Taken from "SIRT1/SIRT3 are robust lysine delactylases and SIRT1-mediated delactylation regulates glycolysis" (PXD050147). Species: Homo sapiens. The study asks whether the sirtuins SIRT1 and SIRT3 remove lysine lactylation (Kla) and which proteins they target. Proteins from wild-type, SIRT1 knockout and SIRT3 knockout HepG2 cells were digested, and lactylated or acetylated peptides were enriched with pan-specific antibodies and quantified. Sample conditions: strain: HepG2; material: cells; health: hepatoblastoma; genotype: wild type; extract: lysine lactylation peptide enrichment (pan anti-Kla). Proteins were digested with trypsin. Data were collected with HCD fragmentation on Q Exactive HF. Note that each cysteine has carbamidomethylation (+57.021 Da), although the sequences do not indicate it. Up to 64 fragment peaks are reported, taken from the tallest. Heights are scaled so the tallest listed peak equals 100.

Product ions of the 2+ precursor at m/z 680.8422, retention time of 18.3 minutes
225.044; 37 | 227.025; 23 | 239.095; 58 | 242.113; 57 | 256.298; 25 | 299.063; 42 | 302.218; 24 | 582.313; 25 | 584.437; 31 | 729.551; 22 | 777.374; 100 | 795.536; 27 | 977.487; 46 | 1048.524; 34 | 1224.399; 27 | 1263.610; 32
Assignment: PGSAAK[Lactyl]GSELSER
Estimated confidence: 0.40
Other possibilities: anything else - 0.60
Explained peaks:
  777.374 y(7)+
  242.113 b(3)+
  977.487 y(8)+
  1048.524 y(9)+
  1263.610 y(12)+